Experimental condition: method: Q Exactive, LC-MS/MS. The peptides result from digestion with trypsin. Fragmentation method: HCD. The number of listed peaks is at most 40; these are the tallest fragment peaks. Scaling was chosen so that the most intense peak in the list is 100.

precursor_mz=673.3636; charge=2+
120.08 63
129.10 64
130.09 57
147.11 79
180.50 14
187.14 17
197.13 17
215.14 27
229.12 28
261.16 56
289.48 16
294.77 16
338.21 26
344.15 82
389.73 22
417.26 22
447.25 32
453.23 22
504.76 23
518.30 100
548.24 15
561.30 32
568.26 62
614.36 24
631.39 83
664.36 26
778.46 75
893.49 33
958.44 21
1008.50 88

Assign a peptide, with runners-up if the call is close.
1. [-17.0265]-QIIDDFITRNK (confidence 99%)

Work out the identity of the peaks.
120.08: imm(F); 129.10: y1-H2O; 130.09: y1-NH3; 147.11: y1; 187.14: internal IT-CO; 197.13: a2; 215.14: internal IT; 229.12: internal ID; 261.16: y2; 338.21: b3; 344.15: internal IDD; 389.73: y6++; 417.26: y3; 447.25: y7++; 453.23: b4; 504.76: y8++; 518.30: y4; 561.30: y9++; 568.26: b5; 614.36: y5-NH3; 631.39: y5; 664.36: parent-H2O++; 778.46: y6; 893.49: y7; 1008.50: y8

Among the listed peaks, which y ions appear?
y1, y2, y3, y4, y5, y6, y7, y8 and y9.

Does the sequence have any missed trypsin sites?
The chain stayed uncut after R9, which makes 1.